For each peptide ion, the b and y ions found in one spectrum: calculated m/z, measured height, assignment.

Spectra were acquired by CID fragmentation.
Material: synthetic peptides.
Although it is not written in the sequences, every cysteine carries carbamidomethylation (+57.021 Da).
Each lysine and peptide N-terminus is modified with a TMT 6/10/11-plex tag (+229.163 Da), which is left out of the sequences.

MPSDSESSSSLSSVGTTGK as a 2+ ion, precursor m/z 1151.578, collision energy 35
(361.211;21) [b1]
(376.276;4) [y1]
(433.297;11) [y2]
(458.263;1) [b2]
(534.345;14) [y3]
(545.295;4) [b3]
(635.393;10) [y4]
(660.322;100) [b4]
(692.414;57) [y5]
(747.354;19) [b5]
(791.482;16) [y6]
(821.920;2) [y15++]
(876.397;18) [b6]
(878.514;28) [y7]
(879.434;7) [y16++]
(922.950;1) [y17++]
(963.429;6) [b7]
(965.547;40) [y8]
(971.476;45) [y18++]
(1050.461;9) [b8]
(1078.631;12) [y9]
(1137.493;4) [b9]
(1165.663;13) [y10]
(1224.525;6) [b10]
(1252.695;17) [y11]
(1337.609;11) [b11]
(1339.727;10) [y12]
(1424.641;9) [b12]
(1426.759;25) [y13]
(1511.673;6) [b13]
(1555.801;4) [y14]
(1610.742;14) [b14]
(1642.833;88) [y15]
(1667.763;5) [b15]
(1757.860;5) [y16]
(1768.811;4) [b16]
(1844.892;2) [y17]
(1869.859;4) [b17]
(1926.880;3) [b18]
(1941.945;36) [y18]

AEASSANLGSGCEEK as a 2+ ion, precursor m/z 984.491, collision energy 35
(301.207;9) [b1]
(376.276;30) [y1]
(430.250;46) [b2]
(501.287;32) [b3]
(505.318;27) [y2]
(588.319;28) [b4]
(634.361;12) [y3]
(647.319;8) [y10++]
(675.351;30) [b5]
(746.388;31) [b6]
(794.392;14) [y4]
(834.391;1) [y14++]
(851.413;43) [y5]
(860.431;78) [b7]
(938.445;46) [y6]
(973.515;38) [b8]
(995.467;100) [y7]
(1030.537;27) [b9]
(1108.551;46) [y8]
(1117.569;19) [b10]
(1174.590;7) [b11]
(1222.594;56) [y9]
(1293.631;31) [y10]
(1334.621;8) [b12]
(1380.663;40) [y11]
(1463.663;28) [b13]
(1467.695;44) [y12]
(1538.732;43) [y13]
(1592.706;35) [b14]
(1667.774;19) [y14]

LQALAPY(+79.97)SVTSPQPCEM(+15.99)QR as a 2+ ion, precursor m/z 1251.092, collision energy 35
(471.313;21) [b2]
(542.350;31) [b3]
(579.255;1) [y4]
(655.434;55) [b4]
(726.471;100) [b5]
(836.339;20) [y6]
(888.360;3) [y14++]
(923.879;1) [y15++]
(964.398;2) [y7]
(980.421;1) [y16++]
(1015.939;1) [y17++]
(1061.450;30) [y8]
(1066.554;5) [b7]
(1079.969;2) [y18++]
(1148.482;19) [y9]
(1153.586;5) [b8]
(1252.654;1) [b9]
(1348.598;2) [y11]
(1353.702;4) [b10]
(1435.630;3) [y12]
(1440.734;3) [b11]
(1537.786;1) [b12]
(1665.845;13) [b13]
(1678.660;7) [y13]
(1775.713;43) [y14]
(1846.750;14) [y15]
(1959.834;3) [y16]

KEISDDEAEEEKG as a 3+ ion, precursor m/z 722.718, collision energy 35
(294.218;1) [b1++]
(346.195;2) [y4++]
(358.739;21) [b2++]
(410.716;1) [y5++]
(415.281;11) [b3++]
(433.297;19) [y2]
(458.797;6) [b4++]
(516.310;54) [b5++]
(562.340;24) [y3]
(568.269;1) [y8++]
(573.824;92) [b6++]
(587.428;4) [b1]
(638.345;89) [b7++]
(669.299;3) [y10++]
(673.864;34) [b8++]
(691.382;100) [y4]
(738.385;40) [b9++]
(790.362;1) [y12++]
(802.906;26) [b10++]
(820.425;18) [y5]
(829.555;3) [b3]
(867.428;25) [b11++]
(891.462;27) [y6]
(916.587;2) [b4]
(1020.505;29) [y7]
(1031.614;4) [b5]
(1135.532;22) [y8]
(1146.641;4) [b6]
(1250.559;2) [y9]
(1275.683;3) [b7]
(1337.591;4) [y10]
(1346.720;2) [b8]
(1450.675;2) [y11]
(1475.763;1) [b9]

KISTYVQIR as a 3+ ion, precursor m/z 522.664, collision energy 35
(175.119;15) [y1]
(288.203;3) [y2]
(294.218;25) [b1++]
(350.760;21) [b2++]
(394.276;25) [b3++]
(416.262;5) [y3]
(433.740;2) [y7++]
(444.800;25) [b4++]
(490.282;4) [y8++]
(515.330;6) [y4]
(526.331;23) [b5++]
(575.865;79) [b6++]
(587.428;4) [b1]
(639.895;100) [b7++]
(678.393;12) [y5]
(696.437;21) [b8++]
(700.512;1) [b2]
(779.441;14) [y6]
(866.473;25) [y7]
(888.592;2) [b4]
(979.557;12) [y8]
(1051.655;2) [b5]
(1150.724;3) [b6]
(1278.782;1) [b7]

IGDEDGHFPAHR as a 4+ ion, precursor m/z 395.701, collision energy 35
(128.410;1) [y3+++]
(156.593;3) [y2++]
(175.119;10) [y1]
(240.638;4) [y4++]
(255.470;7) [y6+++]
(274.477;46) [y7+++]
(312.178;19) [y2]
(312.819;35) [y8+++]
(314.172;20) [y5++]
(343.254;33) [b1]
(355.834;10) [y9+++]
(382.701;33) [y6++]
(383.215;23) [y3]
(400.276;25) [b2]
(411.212;35) [y7++]
(413.183;4) [y11+++]
(468.725;93) [y8++]
(469.228;59) [b11+++]
(477.230;7) [b7++]
(480.268;19) [y4]
(515.303;100) [b3]
(533.247;26) [y9++]
(550.764;20) [b8++]
(590.760;3) [y10++]
(599.291;1) [b9++]
(627.336;7) [y5]
(634.809;4) [b10++]
(644.345;13) [b4]
(759.372;7) [b5]

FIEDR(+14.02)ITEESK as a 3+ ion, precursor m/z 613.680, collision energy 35
(376.276;10) [y1]
(377.239;12) [b1]
(452.758;8) [b5++]
(463.308;24) [y2]
(490.323;12) [b2]
(509.300;2) [b6++]
(553.324;100) [y7++]
(559.824;3) [b7++]
(592.350;52) [y3]
(619.365;17) [b3]
(624.345;10) [b8++]
(675.359;8) [y9++]
(688.867;15) [b9++]
(721.393;11) [y4]
(732.383;18) [b10++]
(734.392;34) [b4]
(822.441;19) [y5]
(904.509;1) [b5]
(935.525;8) [y6]

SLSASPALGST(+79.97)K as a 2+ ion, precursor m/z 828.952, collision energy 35
(317.202;9) [b1]
(376.276;100) [y1]
(430.286;16) [b2]
(443.236;3) [y6++]
(491.762;1) [y7++]
(517.318;15) [b3]
(535.278;1) [y8++]
(557.290;3) [y2]
(570.797;11) [y9++]
(588.355;29) [b4]
(614.313;10) [y10++]
(644.322;7) [y3]
(670.855;8) [y11++]
(675.387;60) [b5]
(701.343;22) [y4]
(772.440;22) [b6]
(814.427;17) [y5]
(843.477;10) [b7]
(885.464;16) [y6]
(956.561;26) [b8]
(982.517;30) [y7]
(1013.583;10) [b9]
(1069.549;13) [y8]
(1100.615;10) [b10]
(1140.586;6) [y9]
(1227.618;9) [y10]
(1281.629;14) [b11]
(1340.702;3) [y11]

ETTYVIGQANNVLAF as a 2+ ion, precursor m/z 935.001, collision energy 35
(350.207;3) [y3]
(561.308;6) [b3]
(677.362;6) [y6]
(724.371;26) [b4]
(748.399;12) [y7]
(823.440;100) [b5]
(876.457;3) [y8]
(936.524;12) [b6]
(993.545;6) [b7]
(1046.563;29) [y10]
(1121.604;38) [b8]
(1145.631;9) [y11]
(1192.641;18) [b9]
(1306.684;6) [b10]
(1308.695;3) [y12]
(1420.727;3) [b11]
(1519.795;18) [b12]

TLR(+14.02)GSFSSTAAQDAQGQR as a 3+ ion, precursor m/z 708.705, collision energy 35
(307.713;1) [b3++]
(331.218;1) [b1]
(360.199;5) [y3]
(401.694;1) [y7++]
(444.302;2) [b2]
(453.274;2) [b6++]
(472.731;1) [y9++]
(488.258;7) [y4]
(496.790;3) [b7++]
(540.306;6) [b8++]
(559.295;57) [y5]
(590.830;25) [b9++]
(610.287;2) [y12++]
(614.419;1) [b3]
(626.348;34) [b10++]
(661.867;29) [b11++]
(674.322;17) [y6]
(683.821;1) [y13++]
(725.896;16) [b12++]
(727.337;3) [y14++]
(783.410;100) [b13++]
(802.380;15) [y7]
(818.928;11) [b14++]
(873.417;22) [y8]
(882.958;15) [b15++]
(897.448;2) [y17++]
(905.541;2) [b6]
(911.468;4) [b16++]
(944.454;12) [y9]
(975.498;12) [b17++]
(992.573;1) [b7]
(1045.502;4) [y10]
(1079.605;2) [b8]
(1132.534;3) [y11]
(1180.652;2) [b9]
(1219.566;1) [y12]
(1251.689;3) [b10]
(1322.727;2) [b11]

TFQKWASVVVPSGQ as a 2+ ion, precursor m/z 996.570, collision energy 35
(388.183;10) [y4]
(487.251;3) [y5]
(654.379;12) [b7++]
(703.913;27) [b8++]
(753.448;52) [b9++]
(802.982;100) [b10++]
(851.508;1) [b11++]
(895.024;3) [b12++]
(923.535;2) [b13++]
(963.603;4) [b4]
(1149.682;2) [b5]
(1220.719;4) [b6]
(1307.751;2) [b7]
(1406.820;5) [b8]
(1505.888;9) [b9]
(1604.956;25) [b10]

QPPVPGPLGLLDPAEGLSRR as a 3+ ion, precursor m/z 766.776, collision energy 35
(294.682;6) [y5++]
(358.229;13) [b1]
(359.204;2) [y6++]
(394.722;1) [y7++]
(443.249;100) [y8++]
(588.358;3) [y5]
(651.403;12) [b4]
(717.400;2) [y6]
(747.425;1) [y14++]
(748.456;2) [b5]
(805.477;2) [b6]
(824.462;6) [y16++]
(873.997;1) [y17++]
(885.490;16) [y8]
(922.523;4) [y18++]
(971.049;66) [y19++]
(1062.604;3) [b19++]
(1072.635;4) [b9]
(1413.830;24) [b12]

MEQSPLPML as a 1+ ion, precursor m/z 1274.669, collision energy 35
(361.211;1) [b1]
(490.253;14) [b2]
(570.332;3) [y5]
(618.312;23) [b3]
(657.364;2) [y6]
(705.344;52) [b4]
(785.423;1) [y7]
(802.397;9) [b5]
(914.465;4) [y8]
(915.481;100) [b6]
(1012.534;11) [b7]
(1143.574;68) [b8]

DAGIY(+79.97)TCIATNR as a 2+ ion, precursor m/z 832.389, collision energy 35
(289.162;8) [y2]
(345.197;90) [b1]
(390.210;9) [y3]
(416.234;39) [b2]
(418.208;6) [y7++]
(461.247;35) [y4]
(473.256;52) [b3]
(574.331;16) [y5]
(586.340;43) [b4]
(596.265;1) [y9++]
(660.294;13) [y11++]
(734.361;28) [y6]
(835.409;1) [y7]
(930.417;15) [b6]
(1078.439;32) [y8]
(1090.448;14) [b7]
(1191.523;26) [y9]
(1203.532;34) [b8]
(1248.544;59) [y10]
(1274.569;20) [b9]
(1319.581;100) [y11]
(1375.617;2) [b10]
(1489.660;27) [b11]